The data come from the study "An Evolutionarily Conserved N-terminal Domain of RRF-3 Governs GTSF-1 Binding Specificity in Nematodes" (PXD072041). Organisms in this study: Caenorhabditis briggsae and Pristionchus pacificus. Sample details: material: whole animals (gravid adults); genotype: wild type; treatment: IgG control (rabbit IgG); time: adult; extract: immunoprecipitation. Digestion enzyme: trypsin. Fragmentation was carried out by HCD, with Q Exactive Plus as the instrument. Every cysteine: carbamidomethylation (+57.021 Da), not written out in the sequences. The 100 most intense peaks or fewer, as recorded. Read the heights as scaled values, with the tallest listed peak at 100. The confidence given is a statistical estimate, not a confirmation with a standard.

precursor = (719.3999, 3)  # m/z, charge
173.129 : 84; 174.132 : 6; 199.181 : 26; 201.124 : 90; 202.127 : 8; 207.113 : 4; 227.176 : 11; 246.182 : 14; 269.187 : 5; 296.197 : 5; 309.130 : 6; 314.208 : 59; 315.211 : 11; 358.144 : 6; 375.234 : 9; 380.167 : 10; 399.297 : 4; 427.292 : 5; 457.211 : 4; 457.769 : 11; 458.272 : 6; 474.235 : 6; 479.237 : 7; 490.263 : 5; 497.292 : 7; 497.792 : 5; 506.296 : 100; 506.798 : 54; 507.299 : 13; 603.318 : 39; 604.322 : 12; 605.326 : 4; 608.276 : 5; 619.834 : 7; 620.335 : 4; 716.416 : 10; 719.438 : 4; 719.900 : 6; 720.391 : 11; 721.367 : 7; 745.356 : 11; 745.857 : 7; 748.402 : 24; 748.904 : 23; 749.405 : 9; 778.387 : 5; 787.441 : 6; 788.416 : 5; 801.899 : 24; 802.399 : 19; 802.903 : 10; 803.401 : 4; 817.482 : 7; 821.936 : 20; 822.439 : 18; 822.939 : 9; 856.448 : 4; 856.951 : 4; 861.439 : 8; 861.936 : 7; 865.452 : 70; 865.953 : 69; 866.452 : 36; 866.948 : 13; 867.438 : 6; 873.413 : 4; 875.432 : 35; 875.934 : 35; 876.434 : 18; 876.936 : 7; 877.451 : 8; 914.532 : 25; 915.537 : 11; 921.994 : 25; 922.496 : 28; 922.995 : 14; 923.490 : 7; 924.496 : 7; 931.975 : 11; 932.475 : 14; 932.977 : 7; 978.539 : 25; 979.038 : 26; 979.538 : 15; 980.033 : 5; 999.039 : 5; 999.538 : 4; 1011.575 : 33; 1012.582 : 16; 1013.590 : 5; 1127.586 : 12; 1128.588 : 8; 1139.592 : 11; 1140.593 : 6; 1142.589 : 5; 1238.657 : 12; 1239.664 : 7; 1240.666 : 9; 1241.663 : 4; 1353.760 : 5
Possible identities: {"TVLISFGSIVQSHALPMEVK": "99%"}
Modifications: none | Molecular formula: C98H162N24O28S | Theoretical neutral mass: 2155.1711 Da | Matched intensity: 57% | Cleavages seen: 10 of 19 | Species: Pristionchus pacificus | Neutral mass: 2155.178 Da | Stretches of unproven order: T1-V2, G7-I9, Q11-H13, A14-L15, P16-E18, V19-K20
Fragment assignments:
- 173.129: a2
- 174.132: a2 M+1
- 199.181: int. LI-CO
- 201.124: b2
- 202.127: b2 M+1
- 227.176: int. LI
- 246.182: y2
- 296.197: b3-H2O
- 314.208: b3
- 315.211: b3 M+1
- 358.144: int. PME
- 399.297: a4
- 427.292: b4
- 457.211: int. PMEV
- 603.318: y5
- 604.322: y5 M+1
- 605.326: y5 M+2
- 619.834: y11^2
- 620.335: y11^2 M+1
- 748.402: y14^2
- 748.904: y14^2 M+1
- 749.405: y14^2 M+2
- 787.441: y7
- 821.936: y15^2
- 822.439: y15^2 M+1
- 822.939: y15^2 M+2
- 856.448: y16-H2O^2
- 856.951: y16-H2O^2 M+1
- 865.452: y16^2
- 865.953: y16^2 M+1
- 866.452: y16^2 M+2
- 866.948: y16^2 M+3
- 921.994: y17^2
- 922.496: y17^2 M+1
- 922.995: y17^2 M+2
- 923.490: y17^2 M+3
- 978.539: y18^2
- 979.038: y18^2 M+1
- 979.538: y18^2 M+2
- 980.033: y18^2 M+3
- 1139.592: y10
- 1140.593: y10 M+1
- 1238.657: y11
- 1239.664: y11 M+1
- 1240.666: y11 M+2
- 1241.663: y11 M+3